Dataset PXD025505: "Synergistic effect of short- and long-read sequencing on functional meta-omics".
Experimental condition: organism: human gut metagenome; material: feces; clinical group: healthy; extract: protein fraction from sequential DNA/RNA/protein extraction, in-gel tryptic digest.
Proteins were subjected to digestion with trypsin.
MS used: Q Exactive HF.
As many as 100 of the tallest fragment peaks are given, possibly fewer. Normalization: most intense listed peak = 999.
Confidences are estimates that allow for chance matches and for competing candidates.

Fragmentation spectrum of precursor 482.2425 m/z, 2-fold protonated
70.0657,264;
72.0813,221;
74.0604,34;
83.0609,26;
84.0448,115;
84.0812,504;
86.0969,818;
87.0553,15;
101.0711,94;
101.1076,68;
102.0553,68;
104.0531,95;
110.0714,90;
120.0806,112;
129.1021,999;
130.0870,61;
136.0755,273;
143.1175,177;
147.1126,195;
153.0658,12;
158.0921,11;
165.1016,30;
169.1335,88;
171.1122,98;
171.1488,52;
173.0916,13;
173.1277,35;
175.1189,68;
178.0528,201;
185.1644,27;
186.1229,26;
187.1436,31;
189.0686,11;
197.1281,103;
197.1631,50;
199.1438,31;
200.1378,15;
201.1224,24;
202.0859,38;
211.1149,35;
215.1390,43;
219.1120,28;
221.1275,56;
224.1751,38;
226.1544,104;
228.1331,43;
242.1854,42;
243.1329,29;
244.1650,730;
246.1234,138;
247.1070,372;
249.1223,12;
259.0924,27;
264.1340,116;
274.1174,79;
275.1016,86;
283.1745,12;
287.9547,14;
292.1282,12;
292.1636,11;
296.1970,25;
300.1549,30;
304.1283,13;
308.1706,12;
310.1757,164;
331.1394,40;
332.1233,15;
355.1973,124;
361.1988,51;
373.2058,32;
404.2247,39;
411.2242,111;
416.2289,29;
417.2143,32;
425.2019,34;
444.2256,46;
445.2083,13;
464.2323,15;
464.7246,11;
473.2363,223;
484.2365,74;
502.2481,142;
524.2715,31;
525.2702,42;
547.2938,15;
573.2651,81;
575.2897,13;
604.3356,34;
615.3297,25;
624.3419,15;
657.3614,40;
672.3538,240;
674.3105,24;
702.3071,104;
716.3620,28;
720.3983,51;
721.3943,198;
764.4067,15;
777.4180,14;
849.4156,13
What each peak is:
y1 +K: 147.1126
y2 +P: 244.1650
y3 +E: 373.2058
y4 +E: 502.2481
y5 +L: 615.3297
y5 2+: 308.1706
y6 +G: 672.3538
b2 +QY: 292.1282
y1-H2O: 129.1021
y1-NH3: 130.0870
y2-H2O: 226.1544
y3-H2O: 355.1973
y4-H2O: 484.2365
b2-H2O: 274.1174
b2-NH3: 275.1016
b3-H2O: 331.1394
b3-NH3: 332.1233
b4-H2O: 444.2256
b4-NH3: 445.2083
b5-H2O: 573.2651
b6-H2O: 702.3071
a1: 101.0711
a2: 264.1340
parent-H2O 2+: 473.2363
int. GL-CO: 143.1175
int. GL: 171.1122
int. LE-CO: 215.1390
int. LE: 243.1329
int. EE: 259.0924
int. GLE: 300.1549
immonium P: 70.0657
immonium E-H2O: 84.0448
immonium K-NH3: 84.0812
immonium L/I: 86.0969
immonium K: 101.1076
immonium E: 102.0553
immonium Y: 136.0755
Matches:
  QYGLEEPK: 99%
Chemical formula: C43H66N10O15
Observed mass: 962.470 Da
Order taken from the database: Q1-Y2